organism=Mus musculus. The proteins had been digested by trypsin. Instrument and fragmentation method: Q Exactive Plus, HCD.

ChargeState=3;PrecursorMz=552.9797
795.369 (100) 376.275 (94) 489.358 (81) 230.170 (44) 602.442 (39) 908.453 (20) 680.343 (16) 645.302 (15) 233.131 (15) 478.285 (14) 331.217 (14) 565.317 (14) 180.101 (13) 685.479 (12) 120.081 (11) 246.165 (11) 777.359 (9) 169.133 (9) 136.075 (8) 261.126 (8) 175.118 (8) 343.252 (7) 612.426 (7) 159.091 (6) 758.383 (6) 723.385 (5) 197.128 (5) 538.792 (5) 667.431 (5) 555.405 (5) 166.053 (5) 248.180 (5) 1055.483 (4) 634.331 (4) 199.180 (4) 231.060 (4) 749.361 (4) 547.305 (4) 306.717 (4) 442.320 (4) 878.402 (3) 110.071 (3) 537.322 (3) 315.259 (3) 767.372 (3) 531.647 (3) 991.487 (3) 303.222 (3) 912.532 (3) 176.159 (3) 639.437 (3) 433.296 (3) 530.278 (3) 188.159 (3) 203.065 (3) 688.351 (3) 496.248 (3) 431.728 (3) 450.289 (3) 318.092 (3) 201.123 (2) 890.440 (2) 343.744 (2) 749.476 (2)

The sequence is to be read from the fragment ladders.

Precursor m/z = 552.9797, charge = 3+, neutral mass = 1655.917 Da.

For the y series, read from the C-terminus and start from water plus a proton (19.018):
y1 376.275: +357.257 = K(+229.16)
y2 489.358: +113.083 = L/I
y3 602.442: +113.084 = L/I
y4 749.476: +147.034 = M(+15.99)
From the last y ion up to MH+: 907.45 = an unassigned stretch

Reading the b ions from the N-terminus, with a proton (1.007) as the start:
b1 331.217: +330.210 = T with the terminal +229.16
b2 478.285: +147.068 = F
b3 565.317: +87.032 = S
b4 680.343: +115.026 = perhaps D
b5 795.369: +115.026 = D
b6 908.453: +113.084 = L/I
b7 1055.483: +147.030 = M(+15.99)
MH+ - H2O - last b ion: 583.43 = an unassigned stretch

These steps get as far as [TMT6plex]-TFS[115.026 Da]DLM[Oxidation]LLK[TMT6plex], leaving the gaps open. L is written for L/I.

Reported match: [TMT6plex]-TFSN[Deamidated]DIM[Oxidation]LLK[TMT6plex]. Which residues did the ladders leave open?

The gap of 115.026 is N[Deamidated], calculated 115.027.
The peptide's calculated mass is 1655.921 Da.

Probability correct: 99%
Matched peaks: y1+ = 376.275 | y2+ = 489.358 | y3+ = 602.442 | y4+ = 749.476 | b1+ = 331.217 | b2+ = 478.285 | b3+ = 565.317 | b4+ = 680.343 | b5+ = 795.369 | b6+ = 908.453 | b7+ = 1055.483 | y4-CH4SO+ = 685.479 | b5-H2O+ = 777.359 | b6-H2O+ = 890.440 | b7-CH4SO+ = 991.487 | a1+ = 303.222 | a2+ = 450.289 | a3+ = 537.322 | a5+ = 767.372 | precursor-CH4SO+++ = 531.647 | precursor-NH3+++ = 547.305 | int. SN[Deamidated] = 203.065 | int. N[Deamidated]D = 231.060 | int. IM[Oxidation]-CO = 233.131 | int. IM[Oxidation] = 261.126 | int. SN[Deamidated]D = 318.092 | imm(F) = 120.081 | tag ion = 230.170